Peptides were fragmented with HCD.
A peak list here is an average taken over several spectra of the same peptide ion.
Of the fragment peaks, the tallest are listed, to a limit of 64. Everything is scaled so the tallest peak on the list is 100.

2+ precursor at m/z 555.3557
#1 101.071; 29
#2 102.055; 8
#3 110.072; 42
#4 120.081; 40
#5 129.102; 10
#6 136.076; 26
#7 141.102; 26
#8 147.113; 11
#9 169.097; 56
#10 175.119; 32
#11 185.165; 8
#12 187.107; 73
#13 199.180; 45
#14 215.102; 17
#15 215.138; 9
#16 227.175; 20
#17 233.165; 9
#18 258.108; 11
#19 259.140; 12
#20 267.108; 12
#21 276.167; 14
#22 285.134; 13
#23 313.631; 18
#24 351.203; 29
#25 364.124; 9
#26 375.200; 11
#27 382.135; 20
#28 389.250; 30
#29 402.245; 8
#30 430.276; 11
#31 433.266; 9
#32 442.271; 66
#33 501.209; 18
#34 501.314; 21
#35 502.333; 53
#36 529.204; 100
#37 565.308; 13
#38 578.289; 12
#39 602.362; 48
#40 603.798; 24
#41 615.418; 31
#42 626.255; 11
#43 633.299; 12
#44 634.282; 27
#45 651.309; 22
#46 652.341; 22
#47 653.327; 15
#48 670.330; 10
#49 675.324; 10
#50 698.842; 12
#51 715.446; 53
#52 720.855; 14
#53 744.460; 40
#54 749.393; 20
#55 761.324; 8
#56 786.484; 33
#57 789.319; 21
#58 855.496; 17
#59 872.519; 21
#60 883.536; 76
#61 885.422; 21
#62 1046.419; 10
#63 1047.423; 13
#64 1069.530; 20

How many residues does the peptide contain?
Peptide length = 11 residues.

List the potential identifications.
ILPALTAALAR - 99%

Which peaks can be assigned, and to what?
883.536  y9
442.271  y9^2
715.446  y7
602.362  y6
199.180  a2
786.484  y8
175.119  y1
501.314  y5
227.175  b2
430.276  y4
433.266  y9-H2O^2

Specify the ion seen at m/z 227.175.
Assignment for m/z 227.175: b2, i.e. the first 2 residues (IL), charge 1+.

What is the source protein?
Protein FixB (fixB, P31574), residues 303 to 313.

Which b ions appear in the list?
b2.